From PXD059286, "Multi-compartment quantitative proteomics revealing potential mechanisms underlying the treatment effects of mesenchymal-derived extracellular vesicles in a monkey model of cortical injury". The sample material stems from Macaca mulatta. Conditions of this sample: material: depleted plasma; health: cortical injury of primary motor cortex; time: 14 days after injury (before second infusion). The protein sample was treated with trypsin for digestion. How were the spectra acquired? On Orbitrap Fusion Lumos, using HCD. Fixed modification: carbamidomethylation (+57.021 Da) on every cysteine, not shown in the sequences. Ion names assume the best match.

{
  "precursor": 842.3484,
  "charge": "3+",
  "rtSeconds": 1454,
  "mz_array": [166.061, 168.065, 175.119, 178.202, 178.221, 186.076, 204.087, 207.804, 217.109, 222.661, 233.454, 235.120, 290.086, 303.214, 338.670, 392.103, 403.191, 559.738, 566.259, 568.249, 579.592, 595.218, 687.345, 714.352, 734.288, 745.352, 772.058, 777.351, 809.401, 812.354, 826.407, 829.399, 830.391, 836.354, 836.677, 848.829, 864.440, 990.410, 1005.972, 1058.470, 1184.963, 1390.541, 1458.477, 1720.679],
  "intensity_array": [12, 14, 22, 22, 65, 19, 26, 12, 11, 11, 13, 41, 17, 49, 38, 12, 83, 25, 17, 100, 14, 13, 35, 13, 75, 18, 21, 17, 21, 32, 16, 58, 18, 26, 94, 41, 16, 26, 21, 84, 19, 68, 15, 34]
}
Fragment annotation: y1 +R = 175.119, y5++ = 338.670, y6++ +E = 403.191, y9++ +QSD = 568.249, y12++ +CGD = 734.288, y14++ +ND = 848.829, y20++ = 1184.963, b7 = 829.399, b9 +ND = 1058.470, b12 +CGD = 1390.541, b15 +QSD = 1720.679, y8-NH3 = 990.410, y9-NH3++ = 559.738, precursor-H2O+++ = 836.354, precursor-NH3+++ = 836.677
Candidates, best first:
  RLLCNGDNDCGDQSDEANCRR (0.90)
PTMs: only the fixed ones | Molecular formula: C93H153N37O40S3 | Error: -0.2 ppm | Explained intensity: 56% | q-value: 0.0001 | Order not shown by the fragments: L2-D7, N8-D9, C10-D12, Q13-D15, A17-R20